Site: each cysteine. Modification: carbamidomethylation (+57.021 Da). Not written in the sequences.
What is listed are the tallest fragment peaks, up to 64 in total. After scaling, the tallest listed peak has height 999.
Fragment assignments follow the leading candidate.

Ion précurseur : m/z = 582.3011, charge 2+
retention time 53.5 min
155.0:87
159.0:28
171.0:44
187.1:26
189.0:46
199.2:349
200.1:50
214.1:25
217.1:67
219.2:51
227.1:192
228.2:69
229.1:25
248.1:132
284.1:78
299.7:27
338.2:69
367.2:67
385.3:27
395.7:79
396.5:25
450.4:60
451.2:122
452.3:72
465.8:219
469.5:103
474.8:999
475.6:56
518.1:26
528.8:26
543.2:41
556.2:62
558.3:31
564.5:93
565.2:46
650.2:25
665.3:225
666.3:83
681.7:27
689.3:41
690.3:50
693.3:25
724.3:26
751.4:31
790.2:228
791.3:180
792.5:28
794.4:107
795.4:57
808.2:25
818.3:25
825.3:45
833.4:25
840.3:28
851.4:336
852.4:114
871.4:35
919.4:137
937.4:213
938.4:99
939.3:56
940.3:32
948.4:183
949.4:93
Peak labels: 199.2 a2; 227.1 b2; 248.1 y2; 469.5 y8^2+; 693.3 y6; 790.2 y7; 919.4 y8-H2O; 937.4 y8; 938.4 y8 isotope
Top hit: ILFPNESDTK (0.99)
Modified residues: none
Formula: C52H82N12O18
Precursor mass error: +0.6 ppm
Matched intensity: 24%
Bond coverage: 4 of 9
Order not shown by the fragments: N5-D8, T9-K10

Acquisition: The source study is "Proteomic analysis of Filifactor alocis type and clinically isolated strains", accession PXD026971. The sample was taken from Filifactor alocis. Sample conditions: material: cells; medium: fastidious anaerobe agar; time: 3 days; extract: tryptic digest (PreOmics iST). The proteins underwent trypsin digestion. Data were collected with HCD fragmentation on Orbitrap Fusion. MS2 resolution: low (0.5 m/z tolerance).